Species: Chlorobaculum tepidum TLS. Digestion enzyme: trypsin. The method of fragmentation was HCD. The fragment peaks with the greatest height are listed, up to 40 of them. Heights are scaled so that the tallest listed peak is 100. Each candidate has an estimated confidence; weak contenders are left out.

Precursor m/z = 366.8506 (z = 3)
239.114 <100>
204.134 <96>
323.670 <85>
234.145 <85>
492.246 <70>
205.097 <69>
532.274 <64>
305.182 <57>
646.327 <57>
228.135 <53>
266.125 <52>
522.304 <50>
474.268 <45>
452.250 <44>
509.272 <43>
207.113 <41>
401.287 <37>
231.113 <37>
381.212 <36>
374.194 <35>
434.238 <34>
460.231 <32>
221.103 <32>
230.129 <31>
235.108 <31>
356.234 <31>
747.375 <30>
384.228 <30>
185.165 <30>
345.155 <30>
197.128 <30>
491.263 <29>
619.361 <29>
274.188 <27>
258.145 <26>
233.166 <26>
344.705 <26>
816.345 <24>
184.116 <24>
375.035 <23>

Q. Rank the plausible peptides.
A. FGFTHQFSK
Reliability: confident, 99%

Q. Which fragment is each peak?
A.
y5^2 323.670
y2 234.145
y4-NH3 492.246
b2 205.097
y5 646.327
y4 509.272
y3 381.212
y6^2 374.194
y6 747.375
y4-H2O 491.263

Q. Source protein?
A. Toluene transport protein, putative (CT2230, Q8KAD3), residues 253 to 261.